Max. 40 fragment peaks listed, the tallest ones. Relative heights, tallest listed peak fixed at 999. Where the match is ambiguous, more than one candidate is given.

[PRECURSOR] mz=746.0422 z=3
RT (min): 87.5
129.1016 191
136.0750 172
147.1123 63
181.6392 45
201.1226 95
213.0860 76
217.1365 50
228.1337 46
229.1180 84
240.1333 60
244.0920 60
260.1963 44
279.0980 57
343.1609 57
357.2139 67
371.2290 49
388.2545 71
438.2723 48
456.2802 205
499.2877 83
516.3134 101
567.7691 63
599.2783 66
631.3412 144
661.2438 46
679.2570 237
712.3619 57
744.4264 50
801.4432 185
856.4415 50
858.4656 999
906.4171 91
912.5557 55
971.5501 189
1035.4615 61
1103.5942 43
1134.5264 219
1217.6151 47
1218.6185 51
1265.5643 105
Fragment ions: [(129.1016, "y1-18"), (136.0750, "imm. Y"), (147.1123, "y1"), (201.1226, "a2"), (213.0860, "internal PD"), (228.1337, "internal IGG"), (229.1180, "b2"), (244.0920, "internal DQ"), (260.1963, "y2"), (279.0980, "internal YD"), (343.1609, "internal GGLD"), (357.2139, "b3"), (371.2290, "y3-17"), (388.2545, "y3"), (438.2723, "b4-18"), (456.2802, "b4"), (499.2877, "y4-17"), (516.3134, "y4"), (567.7691, "b10(2+)"), (631.3412, "y5"), (679.2570, "internal PDSTYD"), (744.4264, "y6"), (801.4432, "y7"), (856.4415, "b8"), (858.4656, "y8"), (971.5501, "y9"), (1134.5264, "b10"), (1217.6151, "y11"), (1218.6185, "y11 iso1"), (1265.5643, "b11")]
Peptide matches:
  VEKVPDSTYDMIGGLDQQIK 99%
Modified residues: none
Formula: C97H158N24O34S
Calculated mass: 2235.1093 Da
Intensity explained: 87%
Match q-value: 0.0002
Observed mass: 2235.105 Da

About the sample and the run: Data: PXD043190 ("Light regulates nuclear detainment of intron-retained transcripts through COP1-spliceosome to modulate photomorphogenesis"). The analysed material came from Arabidopsis thaliana. Experimental condition: genotype: DCS3 overexpression (HA tag); treatment: immunoprecipitation bait DCS3 (HA tag). Digestion enzyme: trypsin. Acquisition: HCD on Orbitrap Fusion.